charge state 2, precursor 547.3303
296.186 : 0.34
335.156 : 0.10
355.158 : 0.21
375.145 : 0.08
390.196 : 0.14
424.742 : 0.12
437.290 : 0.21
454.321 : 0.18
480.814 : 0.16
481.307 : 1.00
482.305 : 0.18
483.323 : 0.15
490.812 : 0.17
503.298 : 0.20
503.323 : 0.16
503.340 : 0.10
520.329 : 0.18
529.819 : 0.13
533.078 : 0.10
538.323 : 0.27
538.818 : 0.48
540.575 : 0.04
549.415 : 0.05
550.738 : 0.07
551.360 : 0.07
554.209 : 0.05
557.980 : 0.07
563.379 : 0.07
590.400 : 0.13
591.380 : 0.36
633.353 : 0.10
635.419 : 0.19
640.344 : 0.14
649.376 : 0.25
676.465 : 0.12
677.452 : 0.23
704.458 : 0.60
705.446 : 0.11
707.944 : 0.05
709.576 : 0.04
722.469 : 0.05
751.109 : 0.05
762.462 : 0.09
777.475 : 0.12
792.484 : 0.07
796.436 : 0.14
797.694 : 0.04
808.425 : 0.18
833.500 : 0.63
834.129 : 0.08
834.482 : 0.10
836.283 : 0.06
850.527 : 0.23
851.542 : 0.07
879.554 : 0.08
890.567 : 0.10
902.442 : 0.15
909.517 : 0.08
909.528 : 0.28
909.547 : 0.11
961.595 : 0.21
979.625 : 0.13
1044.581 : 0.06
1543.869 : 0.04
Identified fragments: 481.307 = b8^2 | 833.500 = b7 | 704.458 = b6 | 538.818 = precursor-NH3^2 | 591.380 = b5 | 296.186 = b5^2 | 909.528 = y7 | 538.323 = precursor-H2O^2 | 961.595 = b8 | 437.290 = b4-NH3 | 503.298 = y8-NH3^2 | 454.321 = b4 | 640.344 = y5 | 390.196 = y3 | 796.436 = y6 | 676.465 = a6 | 563.379 = a5
ID: ALIRHLEKN
Reliability: 0.99
Mods: none | Elemental formula: C48H84N16O13 | Theoretical neutral mass: 1092.6404 Da | Cleavages seen: 7 of 8 | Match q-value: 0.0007 | From protein: X-ray repair cross-complementing protein 6 (Xrcc6, P23475) | Protein's organism: Mus musculus | Neutral mass: 1092.646 Da

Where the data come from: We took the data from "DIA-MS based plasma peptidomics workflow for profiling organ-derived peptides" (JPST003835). Sample: Mus musculus. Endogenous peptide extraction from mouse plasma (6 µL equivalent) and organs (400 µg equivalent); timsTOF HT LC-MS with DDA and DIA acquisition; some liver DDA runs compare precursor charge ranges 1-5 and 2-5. Conditions of this sample: material: liver; extract: endogenous peptide extract. No protease step here; the peptides were measured undigested. Which instrument? timsTOF HT.